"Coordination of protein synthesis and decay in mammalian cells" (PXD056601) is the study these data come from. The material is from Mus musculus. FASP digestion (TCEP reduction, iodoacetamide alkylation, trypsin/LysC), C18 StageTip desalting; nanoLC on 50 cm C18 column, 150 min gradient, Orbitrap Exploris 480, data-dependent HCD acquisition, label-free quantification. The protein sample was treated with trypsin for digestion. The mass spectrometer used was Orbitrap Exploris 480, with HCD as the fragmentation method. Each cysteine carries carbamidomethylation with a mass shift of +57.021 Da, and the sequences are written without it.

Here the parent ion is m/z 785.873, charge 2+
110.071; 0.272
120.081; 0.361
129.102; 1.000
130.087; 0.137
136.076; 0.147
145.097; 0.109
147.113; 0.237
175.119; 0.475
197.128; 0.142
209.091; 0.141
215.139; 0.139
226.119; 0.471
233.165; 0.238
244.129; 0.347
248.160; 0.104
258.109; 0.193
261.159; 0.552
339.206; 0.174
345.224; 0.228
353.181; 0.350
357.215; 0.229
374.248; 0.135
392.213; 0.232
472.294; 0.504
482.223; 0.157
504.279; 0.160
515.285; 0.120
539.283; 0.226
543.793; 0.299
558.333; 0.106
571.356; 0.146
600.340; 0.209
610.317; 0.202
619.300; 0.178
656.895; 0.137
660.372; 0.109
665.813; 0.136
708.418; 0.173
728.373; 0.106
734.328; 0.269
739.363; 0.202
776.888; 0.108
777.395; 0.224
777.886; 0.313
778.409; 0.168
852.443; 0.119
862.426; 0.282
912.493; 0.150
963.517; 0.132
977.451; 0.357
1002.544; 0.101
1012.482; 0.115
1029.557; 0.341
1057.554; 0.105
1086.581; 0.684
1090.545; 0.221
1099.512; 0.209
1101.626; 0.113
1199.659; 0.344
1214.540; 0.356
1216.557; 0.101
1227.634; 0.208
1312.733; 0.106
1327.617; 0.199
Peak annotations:
  120.081 Imm-F
  129.102 y1-H2O
  130.087 y1-NH3
  147.113 y1
  226.119 b2-H2O
  244.129 b2
  248.160 y2
  339.206 b3-H2O
  357.215 b3
  392.213 y4
  539.283 y5
  610.317 y6
  728.373 y13++
  739.363 y7
  852.443 y8
  1012.482 y9
  1099.512 y10
  1214.540 y11
  1327.617 y12
Candidate: DKLDSCIEAFGSTK
Match confidence: near certain, 99%
Other possibilities: nothing close
Modifications: only the fixed ones
Molecular formula: C66H107N17O25S
Calculated monoisotopic mass: 1569.7345 Da
Intensity explained: 34%
Cleavages seen: 12 of 13
Source protein: DNA-directed RNA polymerase I subunit RPA49 (Polr1e, Q8K202)
Organism: Mus musculus
Precursor neutral mass: 1569.731 Da